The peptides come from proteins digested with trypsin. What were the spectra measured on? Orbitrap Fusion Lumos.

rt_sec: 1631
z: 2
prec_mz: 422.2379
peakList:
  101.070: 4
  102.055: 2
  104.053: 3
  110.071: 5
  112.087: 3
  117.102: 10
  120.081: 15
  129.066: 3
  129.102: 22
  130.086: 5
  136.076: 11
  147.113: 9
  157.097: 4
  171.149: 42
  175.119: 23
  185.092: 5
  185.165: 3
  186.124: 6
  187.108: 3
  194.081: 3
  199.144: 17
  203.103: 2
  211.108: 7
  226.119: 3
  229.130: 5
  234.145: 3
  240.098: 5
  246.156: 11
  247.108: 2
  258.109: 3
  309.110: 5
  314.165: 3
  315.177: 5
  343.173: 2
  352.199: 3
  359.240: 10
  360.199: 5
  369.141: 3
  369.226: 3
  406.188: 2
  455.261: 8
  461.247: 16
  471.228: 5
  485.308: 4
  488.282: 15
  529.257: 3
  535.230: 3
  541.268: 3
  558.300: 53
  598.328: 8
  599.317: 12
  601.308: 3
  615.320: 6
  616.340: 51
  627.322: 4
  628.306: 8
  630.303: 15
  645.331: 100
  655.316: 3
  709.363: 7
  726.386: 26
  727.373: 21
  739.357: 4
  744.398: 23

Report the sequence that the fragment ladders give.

The neutral mass of the precursor (m/z 422.2379, 2+) is 842.461 Da.

From a start of water plus a proton (19.018), the y ions read from the C-terminal end:
y1 175.119: +156.101 = R
y2 246.156: +71.037 = A
y3 360.199: +114.043 = N
y4 461.247: +101.048 = T
y5 558.300: +97.053 = P
y6 645.331: +87.031 = S
y7 744.398: +99.067 = V
From the final y ion to the full peptide (MH+): 99.07 = V

It matches VVSPTNAR, which is 842.461 Da by calculation.

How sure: 0.99
Matched peaks: y1 (175.119), y2 (246.156), y3 (360.199), y4 (461.247), y5 (558.300), y6 (645.331), y7 (744.398), b2 (199.144), y2-NH3 (229.130), y3-NH3 (343.173), y5-NH3 (541.268), y6-H2O (627.322), y6-NH3 (628.306), y6-H2O^2 (314.165), y7-H2O (726.386), y7-NH3 (727.373), a2 (171.149), int(SP-CO) (157.097), int(SP) (185.092), int(VS) (187.108), imm(R-NH3) (112.087)